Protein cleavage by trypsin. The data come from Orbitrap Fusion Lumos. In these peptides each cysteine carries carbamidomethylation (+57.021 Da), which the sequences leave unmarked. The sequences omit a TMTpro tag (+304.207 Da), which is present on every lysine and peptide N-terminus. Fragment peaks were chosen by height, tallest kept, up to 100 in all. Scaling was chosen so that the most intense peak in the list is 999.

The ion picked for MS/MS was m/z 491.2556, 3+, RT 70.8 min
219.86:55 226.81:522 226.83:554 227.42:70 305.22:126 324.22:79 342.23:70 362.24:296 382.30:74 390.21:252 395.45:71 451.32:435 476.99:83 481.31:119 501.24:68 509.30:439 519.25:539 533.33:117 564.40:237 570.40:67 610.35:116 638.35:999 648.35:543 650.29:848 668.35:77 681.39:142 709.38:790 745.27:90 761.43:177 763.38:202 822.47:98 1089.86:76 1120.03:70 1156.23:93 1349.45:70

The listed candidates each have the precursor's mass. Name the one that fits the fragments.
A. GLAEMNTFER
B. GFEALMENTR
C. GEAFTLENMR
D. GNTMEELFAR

Result: B, GFEALMENTR. How many b and y ions match? 1 for A, 9 for B, 3 for C and 1 for D.

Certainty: 99%
Peak labels:
638.35  b3
650.29  y5
709.38  b4
519.25  y4
509.30  b2
362.24  b1
390.21  y3
763.38  y6
681.39  a4
305.22  intact tag
481.31  a2
610.35  a3
822.47  b5
501.24  y4-H2O